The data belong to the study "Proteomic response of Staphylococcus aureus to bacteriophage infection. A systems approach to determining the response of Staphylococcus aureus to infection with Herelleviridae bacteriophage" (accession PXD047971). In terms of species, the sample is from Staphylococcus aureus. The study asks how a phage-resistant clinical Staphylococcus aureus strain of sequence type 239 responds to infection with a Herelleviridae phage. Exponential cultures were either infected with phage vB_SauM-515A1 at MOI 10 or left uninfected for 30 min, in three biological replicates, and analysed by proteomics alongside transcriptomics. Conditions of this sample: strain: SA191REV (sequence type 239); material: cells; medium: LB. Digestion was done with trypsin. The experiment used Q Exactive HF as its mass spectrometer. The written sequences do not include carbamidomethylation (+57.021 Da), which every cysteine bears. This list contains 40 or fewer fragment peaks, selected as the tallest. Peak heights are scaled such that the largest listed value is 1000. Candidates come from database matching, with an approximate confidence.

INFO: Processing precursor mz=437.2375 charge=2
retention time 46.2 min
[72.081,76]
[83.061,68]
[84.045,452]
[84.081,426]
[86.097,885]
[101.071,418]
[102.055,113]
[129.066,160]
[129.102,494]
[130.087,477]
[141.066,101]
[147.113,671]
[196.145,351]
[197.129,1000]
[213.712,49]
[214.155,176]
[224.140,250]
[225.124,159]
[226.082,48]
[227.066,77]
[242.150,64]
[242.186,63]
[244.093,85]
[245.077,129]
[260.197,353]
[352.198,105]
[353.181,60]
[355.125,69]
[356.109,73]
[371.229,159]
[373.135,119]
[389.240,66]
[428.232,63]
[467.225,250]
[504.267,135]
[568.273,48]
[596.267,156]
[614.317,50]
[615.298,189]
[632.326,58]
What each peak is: 147.113: y1 +K | 260.197: y2 +L | 389.240: y3 +E | 504.267: y4 +D | 632.326: y5 +Q | 242.150: b2 +QL | 129.102: y1-H2O | 130.087: y1-NH3 | 242.186: y2-H2O | 371.229: y3-H2O | 614.317: y5-H2O | 615.298: y5-NH3 | 224.140: b2-H2O | 225.124: b2-NH3 | 352.198: b3-H2O | 353.181: b3-NH3 | 467.225: b4-H2O | 596.267: b5-H2O | 101.071: a1 | 214.155: a2 | 428.232: precursor-H2O²⁺ | 227.066: internal DE-H2O | 244.093: internal QD | 245.077: internal DE | 355.125: internal QDE-H2O | 373.135: internal QDE | 84.045: imm E-H2O | 84.081: imm K-NH3 | 86.097: imm L/I | 102.055: imm E
Plausible peptides:
* QLQDELK	99%
Share of listed intensity explained: 77%
Backbone bonds with an ion: 5 of 6
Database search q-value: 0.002
Protein's organism: Staphylococcus aureus
Observed mass: 872.460 Da
Order taken from the database: Q1-L2